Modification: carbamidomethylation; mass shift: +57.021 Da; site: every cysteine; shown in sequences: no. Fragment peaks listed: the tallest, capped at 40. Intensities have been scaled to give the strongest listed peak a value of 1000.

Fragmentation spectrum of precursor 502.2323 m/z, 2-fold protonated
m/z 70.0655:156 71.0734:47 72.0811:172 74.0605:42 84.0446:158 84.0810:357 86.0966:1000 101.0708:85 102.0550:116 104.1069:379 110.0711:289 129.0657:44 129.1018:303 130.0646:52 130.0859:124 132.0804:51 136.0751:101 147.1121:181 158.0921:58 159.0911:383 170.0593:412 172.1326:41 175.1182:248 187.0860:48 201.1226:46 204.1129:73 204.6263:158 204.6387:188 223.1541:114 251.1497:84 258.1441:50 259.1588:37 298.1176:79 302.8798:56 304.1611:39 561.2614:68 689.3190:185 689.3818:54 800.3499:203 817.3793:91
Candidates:
- WQQEQER 0.99
PTMs: none
Molecular formula: C42H62N14O15
Mass error: -1.9 ppm
Share of listed intensity explained: 27%
Bonds covered: 5 of 6
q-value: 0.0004
Stretches of unproven order: E4-Q5
Ions assigned: 159.0911 Imm-W; 175.1182 y1; 800.3499 y6-17; 689.3190 y5; 84.0446 Imm-E-18; 102.0550 Imm-E; 817.3793 y6; 101.0708 Imm-Q; 298.1176 b2-17; 561.2614 y4; 158.0921 y1-17; 304.1611 y2

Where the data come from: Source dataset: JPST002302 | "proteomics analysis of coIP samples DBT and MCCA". Origin (species): Mus musculus. Sample details: genotype: wild type; treatment: anti-MCCA antibody pull-down. Protease used: trypsin. Fragmentation: HCD; instrument: Q Exactive.